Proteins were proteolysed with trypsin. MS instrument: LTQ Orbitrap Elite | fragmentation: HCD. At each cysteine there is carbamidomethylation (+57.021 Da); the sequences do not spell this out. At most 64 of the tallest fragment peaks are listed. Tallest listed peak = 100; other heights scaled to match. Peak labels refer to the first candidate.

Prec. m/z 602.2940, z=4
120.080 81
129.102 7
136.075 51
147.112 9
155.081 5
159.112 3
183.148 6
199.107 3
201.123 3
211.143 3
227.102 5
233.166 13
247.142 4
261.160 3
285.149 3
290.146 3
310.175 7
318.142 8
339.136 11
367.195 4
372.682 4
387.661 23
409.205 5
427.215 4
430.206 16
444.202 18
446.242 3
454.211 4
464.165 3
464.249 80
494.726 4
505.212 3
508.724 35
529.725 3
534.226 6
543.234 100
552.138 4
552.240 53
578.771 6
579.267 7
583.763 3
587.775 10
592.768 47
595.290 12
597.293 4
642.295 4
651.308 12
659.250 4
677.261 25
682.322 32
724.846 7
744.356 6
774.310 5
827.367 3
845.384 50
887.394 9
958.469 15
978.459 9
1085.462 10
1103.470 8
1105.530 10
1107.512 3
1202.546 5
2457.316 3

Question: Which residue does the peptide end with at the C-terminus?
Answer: Residue: lysine (K).

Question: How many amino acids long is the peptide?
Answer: Peptide length = 21 residues.

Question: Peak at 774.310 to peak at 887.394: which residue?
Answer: The two peaks differ by 113.084; this matches leucine or isoleucine (L/I), residue mass 113.084.

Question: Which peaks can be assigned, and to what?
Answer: y1 147.11 | y2 310.18 | y3 367.20 | y4 464.25 | y5 595.29 | y6 682.32 | y7 845.38 | y8 958.47 | y9 1105.53 | b4 505.21 | b6 677.26 | b6^2 339.14 | b7 774.31 | b7^2 387.66 | b8 887.39 | b8^2 444.20 | b9^2 508.72 | b10 1103.47 | b10^2 552.24 | b11 1202.55 | b12^2 651.31 | b13^2 724.85 | y1-H2O 129.10 | y4-H2O 446.24 | y7-H2O 827.37 | b6-H2O 659.25 | b10-H2O 1085.46 | b10-H2O^2 543.23 | b11-H2O^2 592.77 | PG internal 155.08 | PL-CO internal 183.15 | PL internal 211.14 | FI-CO internal 233.17 | VF internal 247.14 | FI internal 261.16 | PGY internal 318.14 | PLES internal 427.22 | Imm-F 120.08 | Imm-Y 136.08

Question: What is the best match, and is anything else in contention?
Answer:
#1 HTHEGDPLESVVFIYSMPGYK [confident, 99%]

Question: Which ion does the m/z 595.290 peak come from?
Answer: The signal at m/z 595.290 is annotated y5: the last 5 residues (MPGYK), charge 1+.

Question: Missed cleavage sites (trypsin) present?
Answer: None.

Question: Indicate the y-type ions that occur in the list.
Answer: y1, y2, y3, y4, y5, y6, y7, y8 and y9.